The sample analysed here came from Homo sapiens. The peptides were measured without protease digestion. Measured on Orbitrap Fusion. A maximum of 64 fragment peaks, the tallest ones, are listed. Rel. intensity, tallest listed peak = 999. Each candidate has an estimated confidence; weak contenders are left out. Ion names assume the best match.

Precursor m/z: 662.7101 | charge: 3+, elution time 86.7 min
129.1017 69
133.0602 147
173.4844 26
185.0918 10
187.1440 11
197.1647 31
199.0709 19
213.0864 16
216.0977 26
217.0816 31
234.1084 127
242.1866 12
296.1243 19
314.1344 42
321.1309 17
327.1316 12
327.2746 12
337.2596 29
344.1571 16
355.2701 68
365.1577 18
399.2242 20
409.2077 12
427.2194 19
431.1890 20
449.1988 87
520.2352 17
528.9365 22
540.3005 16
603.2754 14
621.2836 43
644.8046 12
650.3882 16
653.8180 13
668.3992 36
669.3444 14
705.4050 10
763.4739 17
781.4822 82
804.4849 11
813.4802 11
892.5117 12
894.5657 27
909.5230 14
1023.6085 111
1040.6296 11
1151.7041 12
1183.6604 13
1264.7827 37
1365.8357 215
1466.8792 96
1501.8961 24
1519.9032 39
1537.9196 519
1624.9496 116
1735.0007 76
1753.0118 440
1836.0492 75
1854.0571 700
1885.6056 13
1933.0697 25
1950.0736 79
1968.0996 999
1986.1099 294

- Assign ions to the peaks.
  133.06 -> y1, 234.11 -> y2, 449.20 -> y4, 520.24 -> y5, 621.28 -> y6, 242.19 -> b2, 355.27 -> b3, 668.40 -> b6, 781.48 -> b7, 894.57 -> b8, 1023.61 -> b9, 1151.70 -> b10, 1264.78 -> b11, 1365.84 -> b12, 1466.88 -> b13, 1537.92 -> b14, 1624.95 -> b15, 1753.01 -> b16, 1854.06 -> b17, 216.10 -> y2-18, 217.08 -> y2-17, 344.16 -> y3-18, 431.19 -> y4-18, 603.28 -> y6-18, 337.26 -> b3-18, 650.39 -> b6-18, 763.47 -> b7-18, 1519.90 -> b14-18, 1735.00 -> b16-18, 1836.05 -> b17-18, 327.27 -> a3, 1986.11 -> p, 185.09 -> internal PD-28, 213.09 -> internal PD, 296.12 -> internal PDT-18, 314.13 -> internal PDT, 427.22 -> internal LPDT, 540.30 -> internal PDTIL, 669.34 -> internal PDTILE

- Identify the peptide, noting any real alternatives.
  #1 KLLPDTILEKLTTASQTN (secure)

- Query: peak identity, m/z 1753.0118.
  What appears at m/z 1753.0118 is b16, namely the first 16 residues (KLLPDTILEKLTTASQ), charge 1+.

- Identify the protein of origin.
  U3 small nucleolar RNA-associated protein NOL7 (NOL7, Q9UMY1), residues 112 to 129.